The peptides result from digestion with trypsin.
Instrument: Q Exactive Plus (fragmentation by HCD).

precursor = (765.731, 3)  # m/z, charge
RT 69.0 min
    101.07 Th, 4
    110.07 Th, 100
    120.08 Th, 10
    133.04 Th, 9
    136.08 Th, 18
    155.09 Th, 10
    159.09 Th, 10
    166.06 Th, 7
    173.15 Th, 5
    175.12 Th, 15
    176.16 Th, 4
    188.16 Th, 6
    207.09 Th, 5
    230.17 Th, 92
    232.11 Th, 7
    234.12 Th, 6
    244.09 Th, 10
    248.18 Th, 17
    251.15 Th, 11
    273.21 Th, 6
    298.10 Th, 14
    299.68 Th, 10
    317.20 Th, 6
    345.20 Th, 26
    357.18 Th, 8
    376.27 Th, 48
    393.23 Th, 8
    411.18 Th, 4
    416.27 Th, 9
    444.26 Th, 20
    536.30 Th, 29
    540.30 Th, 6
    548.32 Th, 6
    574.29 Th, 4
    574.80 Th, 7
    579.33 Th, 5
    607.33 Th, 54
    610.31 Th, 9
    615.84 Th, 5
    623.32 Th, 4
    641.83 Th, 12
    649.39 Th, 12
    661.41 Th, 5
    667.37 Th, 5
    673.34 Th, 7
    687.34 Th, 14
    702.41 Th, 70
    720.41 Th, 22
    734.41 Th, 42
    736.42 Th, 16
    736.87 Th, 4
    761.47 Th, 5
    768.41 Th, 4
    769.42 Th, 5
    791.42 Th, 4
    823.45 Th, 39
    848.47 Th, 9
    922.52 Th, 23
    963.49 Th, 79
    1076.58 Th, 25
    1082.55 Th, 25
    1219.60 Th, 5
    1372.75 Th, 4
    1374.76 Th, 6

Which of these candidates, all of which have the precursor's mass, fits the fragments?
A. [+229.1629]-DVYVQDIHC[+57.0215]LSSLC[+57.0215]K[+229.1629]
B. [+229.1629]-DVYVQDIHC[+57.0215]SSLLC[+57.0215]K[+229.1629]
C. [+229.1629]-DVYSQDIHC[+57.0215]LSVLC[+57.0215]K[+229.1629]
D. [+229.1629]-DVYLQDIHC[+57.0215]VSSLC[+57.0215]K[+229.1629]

Option: D; peptide: [+229.1629]-DVYLQDIHC[+57.0215]VSSLC[+57.0215]K[+229.1629].

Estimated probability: 99%
Peak annotations: 101.07 -> imm(Q), 110.07 -> imm(H), 133.04 -> imm(C(cam)), 136.08 -> imm(Y), 230.17 -> cleaved tag, 244.09 -> internal-QD, 251.15 -> internal-IH, 298.10 -> internal-HC[+57.0215], 317.20 -> a(1), 345.20 -> b(1), 357.18 -> internal-LQD, 376.27 -> y(1), 411.18 -> internal-IHC[+57.0215], 416.27 -> a(2), 444.26 -> b(2), 536.30 -> y(2), 579.33 -> a(3), 607.33 -> b(3), 610.31 -> y(8)^2+, 649.39 -> y(3), 687.34 -> b(9)^2+, 720.41 -> b(4), 736.42 -> y(4), 736.87 -> b(10)^2+, 823.45 -> y(5), 848.47 -> b(5), 922.52 -> y(6), 963.49 -> b(6), 1076.58 -> b(7), 1082.55 -> y(7), 1219.60 -> y(8)